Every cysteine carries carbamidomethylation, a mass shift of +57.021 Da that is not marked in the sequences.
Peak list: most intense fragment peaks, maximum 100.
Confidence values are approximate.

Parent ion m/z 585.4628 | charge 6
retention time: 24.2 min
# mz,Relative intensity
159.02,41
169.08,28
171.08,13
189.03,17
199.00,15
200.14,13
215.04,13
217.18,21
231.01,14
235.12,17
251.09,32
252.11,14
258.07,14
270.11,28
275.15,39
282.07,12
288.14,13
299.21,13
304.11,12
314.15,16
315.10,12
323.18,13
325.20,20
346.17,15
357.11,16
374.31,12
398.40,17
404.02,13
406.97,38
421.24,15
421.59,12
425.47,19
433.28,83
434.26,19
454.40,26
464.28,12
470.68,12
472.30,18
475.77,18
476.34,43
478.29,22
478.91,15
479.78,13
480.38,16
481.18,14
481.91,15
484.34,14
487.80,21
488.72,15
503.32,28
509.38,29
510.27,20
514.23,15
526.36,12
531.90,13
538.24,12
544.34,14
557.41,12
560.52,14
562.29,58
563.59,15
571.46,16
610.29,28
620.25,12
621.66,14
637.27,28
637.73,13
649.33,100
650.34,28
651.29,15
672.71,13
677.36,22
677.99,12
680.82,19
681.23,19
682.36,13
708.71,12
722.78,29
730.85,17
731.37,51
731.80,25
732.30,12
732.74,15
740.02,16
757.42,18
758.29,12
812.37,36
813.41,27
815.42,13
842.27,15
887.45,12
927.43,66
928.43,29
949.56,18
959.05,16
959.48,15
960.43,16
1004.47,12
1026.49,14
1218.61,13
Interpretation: QGLLDKHGKPTDSTPATWKQEYVDYSESAKK
ID confidence: very strong, 99%
Could also be: none
Elemental formula: C155H239N41O52; Calculated monoisotopic mass: 3506.7318 Da; Precursor error: +0.4 ppm; Share of listed intensity explained: 32%; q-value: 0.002; Protein's organism: Homo sapiens; Neutral mass: 3506.733 Da
Fragment assignments: 649.33 -> y(6), 433.28 -> y(4), 927.43 -> y(8), 562.29 -> y(5), 159.02 -> imm(W), 275.15 -> y(2), 406.97 -> y(7)^2, 812.37 -> y(7), 928.43 -> y(8)+i, 650.34 -> y(6)+i, 169.08 -> b(2)-NH3, 434.26 -> y(4)+i, 949.56 -> a(9), 740.02 -> b(14)^2 or y(19)^3, 959.48 -> b(9)-H2O, 346.17 -> y(3), 1026.49 -> y(9), 299.21 -> b(3)

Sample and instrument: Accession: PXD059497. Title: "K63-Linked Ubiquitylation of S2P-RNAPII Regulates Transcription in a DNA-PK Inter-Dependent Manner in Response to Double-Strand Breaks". Organism of origin: Homo sapiens. Recorded for this sample: strain: U2OS; material: cell lysate immunoprecipitate; treatment: neocarzinostatin; time: 2 h; antibody: S2P-RNAPII; extract: immunoprecipitation, on-bead digestion. Digestion enzyme: trypsin. The measurements used Orbitrap Fusion Lumos as the mass spectrometer and HCD for fragmentation. Fragments were measured at unit resolution, so match them within 0.5 m/z.